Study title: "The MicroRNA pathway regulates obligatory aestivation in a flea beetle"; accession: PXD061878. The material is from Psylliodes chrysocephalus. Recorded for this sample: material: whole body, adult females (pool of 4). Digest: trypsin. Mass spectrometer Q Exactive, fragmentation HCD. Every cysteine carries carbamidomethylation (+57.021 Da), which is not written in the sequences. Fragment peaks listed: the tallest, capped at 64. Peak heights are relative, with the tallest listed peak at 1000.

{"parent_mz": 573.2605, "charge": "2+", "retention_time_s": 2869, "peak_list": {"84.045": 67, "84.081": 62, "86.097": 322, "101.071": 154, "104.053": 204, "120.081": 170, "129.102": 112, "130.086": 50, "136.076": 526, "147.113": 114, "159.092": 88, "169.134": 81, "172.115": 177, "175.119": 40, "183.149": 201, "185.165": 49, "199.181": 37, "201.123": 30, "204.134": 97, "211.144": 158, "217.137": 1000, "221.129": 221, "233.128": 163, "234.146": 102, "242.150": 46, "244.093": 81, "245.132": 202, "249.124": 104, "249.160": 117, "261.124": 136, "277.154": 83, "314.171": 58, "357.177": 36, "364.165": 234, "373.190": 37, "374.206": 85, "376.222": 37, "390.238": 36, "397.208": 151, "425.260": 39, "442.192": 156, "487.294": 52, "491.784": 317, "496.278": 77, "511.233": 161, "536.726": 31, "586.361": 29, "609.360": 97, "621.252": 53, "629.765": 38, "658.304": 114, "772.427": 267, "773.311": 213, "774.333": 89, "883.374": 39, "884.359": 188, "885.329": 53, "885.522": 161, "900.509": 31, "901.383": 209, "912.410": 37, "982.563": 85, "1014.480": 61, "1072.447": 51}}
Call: MLQDFFCGK - 99%
PTMs: only the fixed ones
Chemical formula: C51H76N12O14S2
Calculated mass: 1144.5045 Da
Matched intensity: 47%
Bonds covered: 8 of 8
Protein match: Heat shock protein 70 (PSYICH_LOCUS4921, A0A9P0GBN2)
Protein positions: 350-358
Residues whose order the peaks leave open: none
Matched peaks: 84.045 is imm Q-NH3, 84.081 is imm K-NH3, 86.097 is imm L/I, 101.071 is imm Q, 104.053 is imm M, 120.081 is imm F, 129.102 is y1-H2O, 130.086 is y1-NH3, 147.113 is y1, 204.134 is y2, 217.137 is a2, 242.150 is int(LQ), 244.093 is int(QD), 245.132 is b2, 357.177 is int(LQD), 364.165 is y3, 373.190 is b3, 442.192 is y7-H2O^2+, 511.233 is y4, 658.304 is y5, 883.374 is y7-H2O, 884.359 is y7-NH3, 901.383 is y7, 1014.480 is y8
Likely also present: YPLYLVYSK, 2+, precursor 573.32. Ions: 234.146 is y2, 261.124 is b2, 374.206 is b3, 397.208 is y3, 496.278 is y4, 609.360 is y5, 772.427 is y6, 982.563 is y8